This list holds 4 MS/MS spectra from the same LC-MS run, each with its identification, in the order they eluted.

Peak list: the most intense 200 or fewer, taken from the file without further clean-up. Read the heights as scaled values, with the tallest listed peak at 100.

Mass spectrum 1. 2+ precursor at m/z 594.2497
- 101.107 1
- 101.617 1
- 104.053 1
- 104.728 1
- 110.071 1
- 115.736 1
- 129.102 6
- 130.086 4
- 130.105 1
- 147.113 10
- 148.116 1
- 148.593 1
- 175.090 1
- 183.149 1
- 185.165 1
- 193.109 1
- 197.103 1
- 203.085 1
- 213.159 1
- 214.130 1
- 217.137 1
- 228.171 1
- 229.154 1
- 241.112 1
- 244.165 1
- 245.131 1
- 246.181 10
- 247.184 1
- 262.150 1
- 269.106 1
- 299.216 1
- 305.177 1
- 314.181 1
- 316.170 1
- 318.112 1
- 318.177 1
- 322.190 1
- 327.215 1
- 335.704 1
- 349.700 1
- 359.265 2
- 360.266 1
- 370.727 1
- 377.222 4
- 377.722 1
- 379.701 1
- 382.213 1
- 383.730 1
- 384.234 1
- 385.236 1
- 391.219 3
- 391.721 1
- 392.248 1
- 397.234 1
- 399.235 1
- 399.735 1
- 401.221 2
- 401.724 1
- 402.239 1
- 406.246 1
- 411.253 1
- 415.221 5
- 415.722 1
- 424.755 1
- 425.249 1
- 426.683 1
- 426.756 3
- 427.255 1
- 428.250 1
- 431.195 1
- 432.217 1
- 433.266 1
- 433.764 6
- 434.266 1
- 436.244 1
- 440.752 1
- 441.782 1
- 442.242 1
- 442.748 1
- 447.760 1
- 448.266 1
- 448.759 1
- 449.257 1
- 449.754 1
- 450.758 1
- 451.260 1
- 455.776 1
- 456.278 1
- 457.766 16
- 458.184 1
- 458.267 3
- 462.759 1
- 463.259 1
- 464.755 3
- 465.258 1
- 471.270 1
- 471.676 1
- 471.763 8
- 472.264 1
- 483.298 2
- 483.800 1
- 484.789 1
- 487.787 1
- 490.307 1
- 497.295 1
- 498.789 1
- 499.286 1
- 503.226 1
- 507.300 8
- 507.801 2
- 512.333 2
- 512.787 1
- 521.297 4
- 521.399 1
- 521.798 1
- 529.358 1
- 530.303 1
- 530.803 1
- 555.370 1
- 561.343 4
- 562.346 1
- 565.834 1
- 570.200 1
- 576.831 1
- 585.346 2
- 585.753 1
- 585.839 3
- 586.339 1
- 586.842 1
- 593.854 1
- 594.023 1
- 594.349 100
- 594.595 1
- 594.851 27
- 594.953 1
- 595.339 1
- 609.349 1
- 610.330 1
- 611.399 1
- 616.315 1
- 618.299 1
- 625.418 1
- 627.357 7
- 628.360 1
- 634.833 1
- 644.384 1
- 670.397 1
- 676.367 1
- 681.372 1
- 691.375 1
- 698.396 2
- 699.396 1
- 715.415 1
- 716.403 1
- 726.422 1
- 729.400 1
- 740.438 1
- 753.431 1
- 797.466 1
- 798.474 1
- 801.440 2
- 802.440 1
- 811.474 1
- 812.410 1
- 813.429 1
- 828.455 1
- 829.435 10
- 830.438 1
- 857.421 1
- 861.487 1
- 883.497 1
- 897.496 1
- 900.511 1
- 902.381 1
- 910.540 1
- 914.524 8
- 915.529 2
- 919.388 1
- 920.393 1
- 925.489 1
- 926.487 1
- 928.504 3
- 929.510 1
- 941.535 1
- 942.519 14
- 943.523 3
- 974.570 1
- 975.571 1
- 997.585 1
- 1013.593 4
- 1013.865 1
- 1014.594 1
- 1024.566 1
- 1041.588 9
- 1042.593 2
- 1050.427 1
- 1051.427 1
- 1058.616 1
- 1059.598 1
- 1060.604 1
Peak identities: 147.113 -> y_1 +K; 318.177 -> y_3 +GN; 432.217 -> y_4 +N; 618.299 -> y_5 +W; 919.388 -> y_8 +GED; 1050.427 -> y_9 +M; 269.106 -> b_2 +HM; 570.200 -> b_5 +GED; 129.102 -> y_1-H2O; 130.086 -> y_1-NH3; 241.112 -> a_2; 101.107 -> immonium K; 104.053 -> immonium M; 110.071 -> immonium H; 130.105 -> y_1-H2O 13C; 148.116 -> y_1 13C; 920.393 -> y_8 13C; 1051.427 -> y_9 13C
Candidates:
1. HMGEDWNGNK [very likely]
Theoretical neutral mass: 1186.4826 Da
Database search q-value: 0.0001
Taxon: Akkermansia muciniphila
Likely co-fragmented peptide: GRIGKDAMIVK, charge 2, m/z 594.35; its peaks: 214.130 -> b_2; 246.181 -> y_2; 327.215 -> b_3; 359.265 -> y_3; 384.234 -> b_4; 490.307 -> y_4; 512.333 -> b_5; 561.343 -> y_5; 627.357 -> b_6; 676.367 -> y_6; 698.396 -> b_7; 829.435 -> b_8; 861.487 -> y_8; 942.519 -> b_9; 974.570 -> y_9; 1041.588 -> b_10

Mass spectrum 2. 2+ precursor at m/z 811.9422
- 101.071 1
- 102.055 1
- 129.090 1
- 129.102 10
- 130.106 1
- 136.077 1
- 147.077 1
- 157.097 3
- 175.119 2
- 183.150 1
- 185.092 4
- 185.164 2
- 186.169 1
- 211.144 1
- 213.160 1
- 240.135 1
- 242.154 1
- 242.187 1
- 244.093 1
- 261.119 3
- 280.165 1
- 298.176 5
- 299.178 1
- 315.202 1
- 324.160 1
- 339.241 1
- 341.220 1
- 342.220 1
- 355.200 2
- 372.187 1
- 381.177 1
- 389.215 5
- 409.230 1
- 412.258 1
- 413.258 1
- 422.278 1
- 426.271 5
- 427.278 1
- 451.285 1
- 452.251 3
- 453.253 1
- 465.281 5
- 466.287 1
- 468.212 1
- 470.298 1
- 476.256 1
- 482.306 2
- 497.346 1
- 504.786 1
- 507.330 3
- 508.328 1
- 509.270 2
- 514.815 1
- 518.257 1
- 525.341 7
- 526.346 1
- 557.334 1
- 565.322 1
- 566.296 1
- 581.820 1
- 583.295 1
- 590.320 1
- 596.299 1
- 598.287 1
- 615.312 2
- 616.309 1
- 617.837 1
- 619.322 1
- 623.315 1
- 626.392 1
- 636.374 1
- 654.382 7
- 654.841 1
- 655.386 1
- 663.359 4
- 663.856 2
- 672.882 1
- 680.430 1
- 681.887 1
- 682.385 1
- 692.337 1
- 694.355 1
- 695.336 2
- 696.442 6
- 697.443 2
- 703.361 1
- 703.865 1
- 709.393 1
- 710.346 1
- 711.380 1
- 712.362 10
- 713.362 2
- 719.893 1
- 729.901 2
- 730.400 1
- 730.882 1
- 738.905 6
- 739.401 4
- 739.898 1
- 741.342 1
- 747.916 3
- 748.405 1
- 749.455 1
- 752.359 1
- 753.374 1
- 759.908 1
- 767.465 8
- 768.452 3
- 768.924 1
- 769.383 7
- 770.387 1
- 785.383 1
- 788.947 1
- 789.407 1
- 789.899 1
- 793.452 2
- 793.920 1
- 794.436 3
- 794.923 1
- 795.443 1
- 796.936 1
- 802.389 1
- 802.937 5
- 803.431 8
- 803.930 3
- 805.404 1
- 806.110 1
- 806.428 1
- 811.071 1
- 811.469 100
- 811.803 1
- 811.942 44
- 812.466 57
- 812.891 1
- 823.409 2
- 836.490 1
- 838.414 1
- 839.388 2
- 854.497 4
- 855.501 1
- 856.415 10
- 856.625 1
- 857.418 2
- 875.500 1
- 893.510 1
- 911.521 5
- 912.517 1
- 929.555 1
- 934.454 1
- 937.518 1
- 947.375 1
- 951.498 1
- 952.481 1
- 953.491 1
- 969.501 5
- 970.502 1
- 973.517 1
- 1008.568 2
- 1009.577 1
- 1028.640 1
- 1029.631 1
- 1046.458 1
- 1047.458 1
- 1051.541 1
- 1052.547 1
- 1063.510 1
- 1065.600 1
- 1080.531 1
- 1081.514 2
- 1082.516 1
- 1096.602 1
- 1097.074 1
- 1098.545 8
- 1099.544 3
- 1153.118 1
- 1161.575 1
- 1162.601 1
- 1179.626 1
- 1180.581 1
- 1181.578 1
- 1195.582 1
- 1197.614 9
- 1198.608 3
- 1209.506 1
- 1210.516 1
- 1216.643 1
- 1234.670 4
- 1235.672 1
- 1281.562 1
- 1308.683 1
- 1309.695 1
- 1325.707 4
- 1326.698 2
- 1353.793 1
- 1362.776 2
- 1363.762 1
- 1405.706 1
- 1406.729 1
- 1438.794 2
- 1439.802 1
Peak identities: 147.077 -> y_1 +Q; 261.119 -> y_2 +N; 389.215 -> y_3 +K; 518.257 -> y_4 +E; 615.312 -> y_5 +P; 712.362 -> y_6 +P; 769.383 -> y_7 +G; 856.415 -> y_8 +S; 969.501 -> y_9 +I; 1098.545 -> y_10 +E; 1197.614 -> y_11 +V; 1325.707 -> y_12 +K; 663.359 -> y_12++; 1438.794 -> y_13 +I; 719.893 -> y_13++; 185.092 -> b_2 +SP; 298.176 -> b_3 +I; 426.271 -> b_4 +K; 525.341 -> b_5 +V; 654.382 -> b_6 +E; 767.465 -> b_7 +I; 854.497 -> b_8 +S; 911.521 -> b_9 +G; 1008.568 -> b_10 +P; 504.786 -> b_10++; 1234.670 -> b_12 +PE; 617.837 -> b_12++; 1362.776 -> b_13 +K; 681.887 -> b_13++; 738.905 -> b_14++ +N; 244.093 -> y_2-NH3; 372.187 -> y_3-NH3; 598.287 -> y_5-NH3; 694.355 -> y_6-H2O; 695.336 -> y_6-NH3; 752.359 -> y_7-NH3; 838.414 -> y_8-H2O; 839.388 -> y_8-NH3; 951.498 -> y_9-H2O; 952.481 -> y_9-NH3; 1080.531 -> y_10-H2O; 1081.514 -> y_10-NH3; 1180.581 -> y_11-NH3; 1308.683 -> y_12-NH3; 654.841 -> y_12-NH3++; 711.380 -> y_13-NH3++; 759.908 -> y_14-NH3++; 280.165 -> b_3-H2O; 507.330 -> b_5-H2O; 636.374 -> b_6-H2O; 749.455 -> b_7-H2O; 836.490 -> b_8-H2O; 893.510 -> b_9-H2O; 672.882 -> b_13-H2O++; 729.901 -> b_14-H2O++; 157.097 -> a_2; 497.346 -> a_5; 802.937 -> precursor-H2O++; 803.431 -> precursor-NH3++; 811.942 -> precursor++; 183.150 -> int PI-CO; 211.144 -> int PI; 339.241 -> int PIK; 355.200 -> int PEK; 381.177 -> int GPPE; 452.251 -> int PPEK; 470.298 -> int IKVE; 566.296 -> int PPEKN; 680.430 -> int PIKVEI; 101.071 -> immonium Q; 102.055 -> immonium E; 299.178 -> b_3 13C; 427.278 -> b_4 13C; 453.253 -> int PPEK 13C; 526.346 -> b_5 13C; 655.386 -> b_6 13C; 663.856 -> y_12++ 13C; 682.385 -> b_13++ 13C; 713.362 -> y_6 13C; 730.400 -> b_14-H2O++ 13C; 739.401 -> b_14++ 13C; 739.898 -> b_14++ 13C2; 770.387 -> y_7 13C; 803.930 -> precursor-NH3++ 13C; 855.501 -> b_8 13C; 857.418 -> y_8 13C; 912.517 -> b_9 13C; 953.491 -> y_9-NH3 13C; 970.502 -> y_9 13C; 1009.577 -> b_10 13C; 1082.516 -> y_10-NH3 13C; 1099.544 -> y_10 13C; 1181.578 -> y_11-NH3 13C; 1198.608 -> y_11 13C; 1235.672 -> b_12 13C; 1309.695 -> y_12-NH3 13C; 1439.802 -> y_13 13C
Candidates:
1. SPIKVEISGPPEKNQ [near certain]
Theoretical neutral mass: 1621.8675 Da
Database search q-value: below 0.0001
Taxon: Akkermansia muciniphila
Likely co-fragmented peptide: KIASRPYIVPLDEKEEGVPHR, charge 3, m/z 811.78; its peaks: 175.119 -> y_1; 242.187 -> b_2; 409.230 -> y_3; 565.322 -> y_5; 823.409 -> y_7; 929.555 -> b_8; 1353.793 -> b_12; 1405.706 -> y_12

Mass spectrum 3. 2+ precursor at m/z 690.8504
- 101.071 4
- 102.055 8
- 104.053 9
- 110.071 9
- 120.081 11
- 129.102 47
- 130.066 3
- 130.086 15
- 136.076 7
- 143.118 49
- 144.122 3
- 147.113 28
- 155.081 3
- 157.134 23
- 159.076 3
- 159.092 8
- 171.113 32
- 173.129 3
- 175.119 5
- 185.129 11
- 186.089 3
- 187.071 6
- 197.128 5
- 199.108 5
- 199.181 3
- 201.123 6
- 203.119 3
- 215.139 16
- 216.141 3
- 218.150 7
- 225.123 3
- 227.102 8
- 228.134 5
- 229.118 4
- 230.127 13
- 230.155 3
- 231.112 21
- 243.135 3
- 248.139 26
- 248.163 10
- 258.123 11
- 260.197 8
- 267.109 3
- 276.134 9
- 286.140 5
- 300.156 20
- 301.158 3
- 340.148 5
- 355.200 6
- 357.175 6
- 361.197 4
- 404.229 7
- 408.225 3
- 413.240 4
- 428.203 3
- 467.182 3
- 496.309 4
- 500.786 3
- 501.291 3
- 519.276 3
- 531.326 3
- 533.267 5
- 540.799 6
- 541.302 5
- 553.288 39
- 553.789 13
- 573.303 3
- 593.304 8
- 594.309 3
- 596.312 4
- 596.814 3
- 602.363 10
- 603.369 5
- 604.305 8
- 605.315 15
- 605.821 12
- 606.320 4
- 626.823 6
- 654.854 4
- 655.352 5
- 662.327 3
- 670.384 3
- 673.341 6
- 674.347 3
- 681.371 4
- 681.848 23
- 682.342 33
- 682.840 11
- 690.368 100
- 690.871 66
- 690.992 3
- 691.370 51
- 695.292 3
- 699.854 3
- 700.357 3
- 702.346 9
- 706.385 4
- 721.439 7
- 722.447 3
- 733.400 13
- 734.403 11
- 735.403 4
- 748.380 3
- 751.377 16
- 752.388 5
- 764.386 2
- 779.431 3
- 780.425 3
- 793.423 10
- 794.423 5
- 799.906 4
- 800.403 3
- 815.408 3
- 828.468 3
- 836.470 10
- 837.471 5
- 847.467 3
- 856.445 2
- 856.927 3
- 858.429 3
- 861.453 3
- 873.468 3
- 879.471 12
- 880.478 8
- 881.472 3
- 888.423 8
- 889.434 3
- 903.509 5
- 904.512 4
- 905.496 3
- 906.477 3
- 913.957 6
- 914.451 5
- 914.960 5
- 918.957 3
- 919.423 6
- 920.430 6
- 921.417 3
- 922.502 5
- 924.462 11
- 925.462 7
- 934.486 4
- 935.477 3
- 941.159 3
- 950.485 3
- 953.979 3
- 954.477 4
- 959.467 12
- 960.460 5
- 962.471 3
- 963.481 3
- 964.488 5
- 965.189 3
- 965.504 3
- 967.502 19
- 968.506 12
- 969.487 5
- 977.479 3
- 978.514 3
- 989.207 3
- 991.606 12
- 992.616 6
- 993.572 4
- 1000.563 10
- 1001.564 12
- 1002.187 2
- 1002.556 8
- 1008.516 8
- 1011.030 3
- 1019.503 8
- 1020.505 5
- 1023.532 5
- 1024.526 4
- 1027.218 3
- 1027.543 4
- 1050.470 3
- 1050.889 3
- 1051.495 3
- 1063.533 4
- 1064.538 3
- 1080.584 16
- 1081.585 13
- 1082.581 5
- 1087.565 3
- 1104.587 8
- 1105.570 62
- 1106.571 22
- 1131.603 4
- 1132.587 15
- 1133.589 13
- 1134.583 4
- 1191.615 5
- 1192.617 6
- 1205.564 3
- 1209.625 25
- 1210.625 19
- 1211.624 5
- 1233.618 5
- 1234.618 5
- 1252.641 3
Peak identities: 147.113 -> y_1 +K; 218.150 -> y_2 +A; 404.229 -> y_3 +W; 533.267 -> y_4 +E; 604.305 -> y_5 +A; 751.377 -> y_6 +F; 879.471 -> y_7 +K; 1008.516 -> y_8 +E; 1105.570 -> y_9 +P; 553.288 -> y_9++; 1252.641 -> y_10 +F; 626.823 -> y_10++; 276.134 -> b_2 +QF; 977.479 -> b_8; 129.102 -> y_1-H2O; 130.086 -> y_1-NH3; 201.123 -> y_2-NH3; 1087.565 -> y_9-H2O; 258.123 -> b_2-H2O; 959.467 -> b_8-H2O; 101.071 -> a_1; 248.139 -> a_2; 681.848 -> precursor-H2O++; 682.342 -> precursor-NH3++; 355.200 -> int PEK; 573.303 -> int PEKFA; 702.346 -> int PEKFAE; 102.055 -> immonium E; 120.081 -> immonium F; 159.092 -> immonium W; 553.789 -> y_9++ 13C; 682.840 -> precursor-NH3++ 13C; 880.478 -> y_7 13C; 1106.571 -> y_9 13C
Candidates:
1. QFPEKFAEWAK [near certain]
Theoretical neutral mass: 1379.6874 Da
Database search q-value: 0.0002
Taxon: Akkermansia muciniphila
Likely co-fragmented peptide: AVELMDRFGITK, charge 2, m/z 690.38; its peaks: 171.113 -> b_2; 248.163 -> y_2; 300.156 -> b_3; 413.240 -> b_4; 721.439 -> y_6; 815.408 -> b_7; 962.471 -> b_8; 967.502 -> y_8; 1019.503 -> b_9; 1080.584 -> y_9; 1132.587 -> b_10; 1209.625 -> y_10

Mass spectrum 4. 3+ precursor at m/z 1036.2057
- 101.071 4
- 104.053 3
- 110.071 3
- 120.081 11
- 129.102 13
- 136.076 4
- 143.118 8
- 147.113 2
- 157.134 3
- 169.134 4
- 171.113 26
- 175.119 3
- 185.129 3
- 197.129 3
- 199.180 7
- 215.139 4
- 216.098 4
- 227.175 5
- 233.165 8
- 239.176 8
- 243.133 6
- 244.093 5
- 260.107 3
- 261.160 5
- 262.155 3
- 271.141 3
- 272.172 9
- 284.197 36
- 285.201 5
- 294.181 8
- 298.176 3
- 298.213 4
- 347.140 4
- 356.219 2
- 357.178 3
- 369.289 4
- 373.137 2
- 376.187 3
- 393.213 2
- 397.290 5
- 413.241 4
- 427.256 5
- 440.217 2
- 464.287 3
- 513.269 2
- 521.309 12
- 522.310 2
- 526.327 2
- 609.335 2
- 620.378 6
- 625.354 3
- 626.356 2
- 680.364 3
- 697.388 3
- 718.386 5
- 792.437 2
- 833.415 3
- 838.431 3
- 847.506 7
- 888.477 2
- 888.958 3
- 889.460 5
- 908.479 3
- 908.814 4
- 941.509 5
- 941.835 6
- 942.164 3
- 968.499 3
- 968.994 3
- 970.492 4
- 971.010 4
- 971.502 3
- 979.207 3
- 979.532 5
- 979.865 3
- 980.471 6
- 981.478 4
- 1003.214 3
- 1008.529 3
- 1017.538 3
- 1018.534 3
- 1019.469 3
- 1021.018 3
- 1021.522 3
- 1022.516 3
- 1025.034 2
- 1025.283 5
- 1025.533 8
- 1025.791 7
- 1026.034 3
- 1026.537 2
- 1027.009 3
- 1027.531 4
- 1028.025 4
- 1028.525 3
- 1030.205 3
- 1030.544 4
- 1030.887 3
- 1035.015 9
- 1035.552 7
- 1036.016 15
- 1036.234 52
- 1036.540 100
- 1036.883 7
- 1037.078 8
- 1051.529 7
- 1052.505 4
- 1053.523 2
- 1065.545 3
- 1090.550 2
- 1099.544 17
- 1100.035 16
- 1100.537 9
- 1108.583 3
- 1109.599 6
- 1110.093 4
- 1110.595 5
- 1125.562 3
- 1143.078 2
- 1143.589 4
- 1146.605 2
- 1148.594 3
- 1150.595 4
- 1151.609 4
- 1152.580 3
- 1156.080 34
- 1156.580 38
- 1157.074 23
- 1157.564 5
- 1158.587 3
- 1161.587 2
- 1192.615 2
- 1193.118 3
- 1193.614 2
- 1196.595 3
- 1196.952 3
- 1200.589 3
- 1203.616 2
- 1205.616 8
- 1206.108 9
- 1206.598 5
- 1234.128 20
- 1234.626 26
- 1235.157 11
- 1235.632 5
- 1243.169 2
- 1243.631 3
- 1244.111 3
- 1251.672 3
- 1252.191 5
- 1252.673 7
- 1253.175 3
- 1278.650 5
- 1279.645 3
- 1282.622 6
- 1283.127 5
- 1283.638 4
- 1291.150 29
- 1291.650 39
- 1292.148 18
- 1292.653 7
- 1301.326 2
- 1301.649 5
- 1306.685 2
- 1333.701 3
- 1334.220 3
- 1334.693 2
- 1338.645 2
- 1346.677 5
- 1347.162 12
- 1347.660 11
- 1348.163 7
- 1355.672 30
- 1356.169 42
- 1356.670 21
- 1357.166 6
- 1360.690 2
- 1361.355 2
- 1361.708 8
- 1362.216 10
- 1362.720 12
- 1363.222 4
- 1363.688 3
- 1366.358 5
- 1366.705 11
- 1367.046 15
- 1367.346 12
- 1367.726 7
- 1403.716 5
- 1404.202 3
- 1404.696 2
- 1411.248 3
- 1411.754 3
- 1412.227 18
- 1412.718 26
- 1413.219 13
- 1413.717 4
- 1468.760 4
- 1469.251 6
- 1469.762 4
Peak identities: 147.113 -> y_1 +K; 294.181 -> y_2 +F; 464.287 -> y_4 +GI; 521.309 -> y_5 +G; 261.160 -> y_5++; 620.378 -> y_6 +V; 847.506 -> y_8 +NI; 1148.594 -> y_11 +GED; 838.431 -> y_15++; 888.958 -> y_16++ +T; 970.492 -> y_17++ +Y; 1099.544 -> y_19++ +EE; 1156.080 -> y_20++ +L; 1205.616 -> y_21++ +V; 1234.128 -> y_22++ +G; 1291.150 -> y_23++ +N; 1355.672 -> y_24++ +E; 1412.227 -> y_25++ +L; 1468.760 -> y_26++ +L; 171.113 -> b_2 +VA; 284.197 -> b_3 +L; 397.290 -> b_4 +L; 526.327 -> b_5 +E; 697.388 -> b_7 +NG; 1008.529 -> b_18++; 1244.111 -> b_22++; 129.102 -> y_1-H2O; 1090.550 -> y_19-H2O++; 1196.595 -> y_21-H2O++; 1282.622 -> y_23-NH3++; 1346.677 -> y_24-H2O++; 1347.162 -> y_24-NH3++; 1403.716 -> y_25-NH3++; 680.364 -> b_7-NH3; 1150.595 -> b_11-NH3; 971.010 -> b_17-H2O++; 143.118 -> a_2; 369.289 -> a_4; 1030.205 -> precursor-H2O+++; 157.134 -> int AL-CO; 185.129 -> int AL; 197.129 -> int TI-H2O; 199.180 -> int LL-CO; 215.139 -> int TI; 216.098 -> int EN-CO; 227.175 -> int LL; 243.133 -> int LE; 244.093 -> int EN; 271.141 -> int NGV; 298.213 -> int ALL; 356.219 -> int LLE; 357.178 -> int LEN; 427.256 -> int ALLE; 120.081 -> immonium F; 136.076 -> immonium Y; 285.201 -> b_3 13C; 522.310 -> y_5 13C; 889.460 -> y_16++ 13C; 1030.544 -> precursor-H2O+++ 13C; 1030.887 -> precursor-H2O+++ 13C2; 1156.580 -> y_20++ 13C; 1157.074 -> y_20++ 13C2; 1206.108 -> y_21++ 13C; 1234.626 -> y_22++ 13C; 1283.127 -> y_23-NH3++ 13C; 1283.638 -> y_23-NH3++ 13C2; 1291.650 -> y_23++ 13C; 1292.148 -> y_23++ 13C2; 1292.653 -> y_23++ 13C3; 1347.660 -> y_24-NH3++ 13C; 1348.163 -> y_24-NH3++ 13C2; 1356.169 -> y_24++ 13C; 1356.670 -> y_24++ 13C2; 1357.166 -> y_24++ 13C3; 1412.718 -> y_25++ 13C; 1413.219 -> y_25++ 13C2; 1413.717 -> y_25++ 13C3; 1469.251 -> y_26++ 13C; 1469.762 -> y_26++ 13C2
Candidates:
1. VALLENGVLEEYTIEREGEDNIVGGIFK [near certain]
Theoretical neutral mass: 3105.5870 Da
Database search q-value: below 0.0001
Taxon: Akkermansia muciniphila

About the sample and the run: The sample was sourced from Akkermansia muciniphila ATCC BAA-835. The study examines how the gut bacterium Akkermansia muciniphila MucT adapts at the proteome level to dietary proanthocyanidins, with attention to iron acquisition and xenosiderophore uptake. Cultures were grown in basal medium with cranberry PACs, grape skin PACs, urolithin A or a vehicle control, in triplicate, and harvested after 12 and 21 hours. Recorded for this sample: strain: MucT (ATCC BAA-835); material: cells; medium: basal medium; treatment: vehicle control; time: 12 h. Digestion protease: trypsin. MS instrument: Orbitrap Exploris 480 | fragmentation: HCD.